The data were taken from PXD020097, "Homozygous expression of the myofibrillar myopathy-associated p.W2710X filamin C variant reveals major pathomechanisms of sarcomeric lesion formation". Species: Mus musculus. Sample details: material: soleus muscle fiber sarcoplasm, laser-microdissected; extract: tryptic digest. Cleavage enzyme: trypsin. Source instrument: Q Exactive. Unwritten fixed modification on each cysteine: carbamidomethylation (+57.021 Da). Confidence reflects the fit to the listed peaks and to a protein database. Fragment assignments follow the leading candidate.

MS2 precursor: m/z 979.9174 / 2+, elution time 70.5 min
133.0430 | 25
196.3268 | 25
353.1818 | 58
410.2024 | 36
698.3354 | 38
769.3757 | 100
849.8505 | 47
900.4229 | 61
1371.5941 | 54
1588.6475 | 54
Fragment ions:
  133.0430 imm. C(cam)
  353.1818 b3-H2O
  410.2024 b4-H2O
  698.3354 y5
  769.3757 y6
  849.8505 y15-H2O^2+
  1371.5941 y12
  1588.6475 y14
ID: ELQGCGTDDDVAMCFIK (90%)
Mods: only the fixed ones
Formula: C80H127N21O30S3
Theoretical neutral mass: 1957.8220 Da
Precursor error: -0.9 ppm
Explained intensity: 83%
Cleavages seen: 4 of 16
From protein: Obscurin (Obscn, A2AAJ9)
Protein's organism: Mus musculus
Order not fixed by the main ion series: E1-Q3, G4-C5, G6-V11, M13-K17